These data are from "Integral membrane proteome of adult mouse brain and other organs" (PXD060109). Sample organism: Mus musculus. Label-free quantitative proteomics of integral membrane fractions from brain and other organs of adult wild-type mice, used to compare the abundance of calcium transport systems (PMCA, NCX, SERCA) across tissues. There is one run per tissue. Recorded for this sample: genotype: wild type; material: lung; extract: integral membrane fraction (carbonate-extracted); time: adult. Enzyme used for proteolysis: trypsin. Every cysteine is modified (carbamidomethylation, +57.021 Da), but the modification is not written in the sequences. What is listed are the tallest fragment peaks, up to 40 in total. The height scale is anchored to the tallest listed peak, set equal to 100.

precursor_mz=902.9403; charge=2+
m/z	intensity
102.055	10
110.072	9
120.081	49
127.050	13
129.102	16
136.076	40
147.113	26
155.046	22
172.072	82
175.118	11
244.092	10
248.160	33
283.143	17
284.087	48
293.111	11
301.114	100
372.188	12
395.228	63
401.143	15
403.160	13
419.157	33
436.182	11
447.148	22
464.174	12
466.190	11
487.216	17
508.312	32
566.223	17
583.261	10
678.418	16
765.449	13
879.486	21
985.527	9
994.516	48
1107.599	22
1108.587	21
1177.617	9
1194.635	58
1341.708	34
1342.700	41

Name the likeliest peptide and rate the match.
GNEYFSIDNSGLIFTK, probability 0.99

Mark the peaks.
ion	m/z
y1	147.11
y2	248.16
y3	395.23
y4	508.31
y6	678.42
y7	765.45
y8	879.49
y9	994.52
y10	1107.60
y11	1194.64
y12	1341.71
b2	172.07
b3	301.11
b4	464.17
y1-H2O	129.10
y11-NH3	1177.62
b2-NH3	155.05
b3-NH3	284.09
b4-NH3	447.15
a4	436.18
internal-NE	244.09
internal-EY	293.11
internal-NSGL	372.19
imm E	102.06
imm F	120.08
imm Y	136.08
y12 isotope	1342.70